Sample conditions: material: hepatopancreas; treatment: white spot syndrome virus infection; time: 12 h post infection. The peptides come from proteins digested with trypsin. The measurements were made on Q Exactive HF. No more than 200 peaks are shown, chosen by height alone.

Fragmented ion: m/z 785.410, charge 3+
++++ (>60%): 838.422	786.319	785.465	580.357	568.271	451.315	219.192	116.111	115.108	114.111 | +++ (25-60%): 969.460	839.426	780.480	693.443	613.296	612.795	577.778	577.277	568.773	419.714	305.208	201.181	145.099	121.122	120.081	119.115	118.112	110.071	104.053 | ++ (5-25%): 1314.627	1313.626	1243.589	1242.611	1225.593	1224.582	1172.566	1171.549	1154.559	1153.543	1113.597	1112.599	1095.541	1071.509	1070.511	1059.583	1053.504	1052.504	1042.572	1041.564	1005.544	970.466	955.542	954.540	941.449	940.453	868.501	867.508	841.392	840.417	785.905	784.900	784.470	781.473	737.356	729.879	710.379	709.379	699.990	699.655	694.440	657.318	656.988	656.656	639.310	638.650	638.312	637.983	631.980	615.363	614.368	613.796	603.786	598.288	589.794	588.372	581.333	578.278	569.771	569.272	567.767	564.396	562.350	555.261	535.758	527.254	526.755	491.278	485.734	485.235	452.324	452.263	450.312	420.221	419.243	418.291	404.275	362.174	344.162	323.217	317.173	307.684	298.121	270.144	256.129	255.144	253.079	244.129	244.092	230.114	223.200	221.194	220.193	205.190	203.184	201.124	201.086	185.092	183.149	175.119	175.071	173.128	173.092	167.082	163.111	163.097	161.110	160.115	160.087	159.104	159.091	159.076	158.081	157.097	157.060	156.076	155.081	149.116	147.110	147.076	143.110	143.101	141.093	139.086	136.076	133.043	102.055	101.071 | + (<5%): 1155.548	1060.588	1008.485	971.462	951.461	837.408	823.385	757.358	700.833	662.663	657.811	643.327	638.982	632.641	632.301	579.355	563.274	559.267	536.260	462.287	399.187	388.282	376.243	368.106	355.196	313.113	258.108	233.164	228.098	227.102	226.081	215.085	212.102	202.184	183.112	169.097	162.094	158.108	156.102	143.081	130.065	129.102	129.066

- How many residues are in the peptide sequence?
  Its length is 16 residues.

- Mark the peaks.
  451.315  y1 +K[+304.2054]
580.357  y2 +E
693.443  y3 +L
780.480  y4 +S
867.508  y5 +S
954.540  y6 +S
1041.564  y7 +S
1112.599  y8 +A
581.333  b2 +[+304.2054]-FE
709.379  b3 +Q
838.422  b4 +E
969.460  b5 +M
1070.511  b6 +T
1171.549  b7 +T
1242.611  b8 +A
1313.626  b9 +A
562.350  y2-H2O
951.461  b5-H2O
1052.504  b6-H2O
1153.543  b7-H2O
1224.582  b8-H2O
212.102  internal AAS-H2O
230.114  internal AAS
244.129  internal TAA
101.071  imm(Q)
102.055  imm(E)
104.053  imm(M)
114.111  reporter ion
115.108  reporter ion
116.111  reporter ion
118.112  reporter ion
119.115  reporter ion
121.122  reporter ion
694.440  y3 13C
710.379  b3 13C
839.426  b4 13C
955.542  y6 13C
970.466  b5 13C
971.462  b5 13C2
1042.572  y7 13C
1053.504  b6-H2O 13C
1071.509  b6 13C
1113.597  y8 13C
1225.593  b8-H2O 13C
1314.627  b9 13C

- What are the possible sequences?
  [+304.2054]-FEQEMTTAASSSSLEK[+304.2054]
Assignment confidence: very high, 99%